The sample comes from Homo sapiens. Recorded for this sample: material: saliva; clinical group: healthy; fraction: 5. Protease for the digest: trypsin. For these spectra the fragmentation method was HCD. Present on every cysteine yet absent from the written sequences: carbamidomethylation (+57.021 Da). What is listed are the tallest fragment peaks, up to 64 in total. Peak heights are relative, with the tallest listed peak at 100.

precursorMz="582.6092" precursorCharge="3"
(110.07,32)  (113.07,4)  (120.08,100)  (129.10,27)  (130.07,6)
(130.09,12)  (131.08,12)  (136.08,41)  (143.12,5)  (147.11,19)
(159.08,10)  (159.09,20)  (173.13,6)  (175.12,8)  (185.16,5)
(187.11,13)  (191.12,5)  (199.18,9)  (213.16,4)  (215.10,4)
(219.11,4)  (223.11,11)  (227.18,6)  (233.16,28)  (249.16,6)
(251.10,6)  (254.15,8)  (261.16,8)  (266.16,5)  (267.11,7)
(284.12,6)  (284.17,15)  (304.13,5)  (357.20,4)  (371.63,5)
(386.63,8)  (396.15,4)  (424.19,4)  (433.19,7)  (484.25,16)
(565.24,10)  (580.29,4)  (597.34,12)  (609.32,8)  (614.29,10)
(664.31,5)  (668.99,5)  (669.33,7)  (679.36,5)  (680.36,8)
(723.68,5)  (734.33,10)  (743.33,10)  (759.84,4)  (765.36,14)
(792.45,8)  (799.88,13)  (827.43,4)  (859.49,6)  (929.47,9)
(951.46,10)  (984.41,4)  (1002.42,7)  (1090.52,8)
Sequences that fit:
- FLQ[Deamidated]EHGSDSFLAEHK, 99%
Mods: deamidation on Q3; Formula: C78H112N20O26; Calculated monoisotopic mass: 1744.8057 Da; Precursor error: +0.1 ppm; Intensity explained: 50%; From protein: Peptidyl-prolyl cis-trans isomerase FKBP3 (FKBP3, Q00688); Position in protein: 28-42; Organism: Homo sapiens; Measured neutral mass: 1744.806 Da; Residues whose order the peaks leave open: Q3-E4, G6-S9, A12-E13
Annotated peaks:
| m/z | ion |
|---|---|
| 110.07 | imm(H) |
| 120.08 | imm(F) |
| 129.10 | y1-H2O |
| 130.09 | y1-NH3 |
| 147.11 | y1 |
| 233.16 | a2 |
| 261.16 | b2 |
| 266.16 | y2-H2O |
| 267.11 | int(EH) |
| 284.17 | y2 |
| 396.15 | int(Q[Deamidated]EH) |
| 484.25 | y4 |
| 597.34 | y5 |
| 614.29 | y11++ |
| 734.33 | y13-H2O++ |
| 743.33 | y13++ |
| 799.88 | y14++ |
| 984.41 | b9-H2O |
| 1002.42 | b9 |
| 1090.52 | y10 |